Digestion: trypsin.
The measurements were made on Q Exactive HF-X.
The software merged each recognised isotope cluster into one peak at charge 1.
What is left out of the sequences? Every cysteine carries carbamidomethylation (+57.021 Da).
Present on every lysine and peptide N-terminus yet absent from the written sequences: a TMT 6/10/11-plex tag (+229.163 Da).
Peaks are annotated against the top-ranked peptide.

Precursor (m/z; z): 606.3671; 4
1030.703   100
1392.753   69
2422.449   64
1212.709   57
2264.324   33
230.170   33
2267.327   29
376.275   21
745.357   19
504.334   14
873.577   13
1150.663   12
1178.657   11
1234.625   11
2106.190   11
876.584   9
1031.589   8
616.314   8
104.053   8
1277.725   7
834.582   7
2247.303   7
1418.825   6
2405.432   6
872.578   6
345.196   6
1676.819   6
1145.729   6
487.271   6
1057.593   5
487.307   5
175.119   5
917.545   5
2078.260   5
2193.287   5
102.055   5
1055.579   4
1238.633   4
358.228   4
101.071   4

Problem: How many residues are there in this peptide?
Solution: Length: 13 residues.

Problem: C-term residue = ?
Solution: Lysine (K).

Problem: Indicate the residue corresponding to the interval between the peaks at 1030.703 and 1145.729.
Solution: Difference 115.026, in line with aspartate (D) (residue mass 115.027).

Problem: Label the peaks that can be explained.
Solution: 376.275 y1, 834.582 y3, 1030.703 y5, 1145.729 y6, 2078.260 y12, 345.196 b1, 917.545 b4, 1031.589 b5, 1178.657 b6, 1277.725 b7, 1392.753 b8, 1150.663 a6, 2422.449 parent, 101.071 imm Q, 230.170 tag ion

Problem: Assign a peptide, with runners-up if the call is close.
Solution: DSQKNFVDPVTKK
Conf.: very high

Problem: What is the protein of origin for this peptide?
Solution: Desmoplakin (DSP, P15924), residues 2167 to 2179.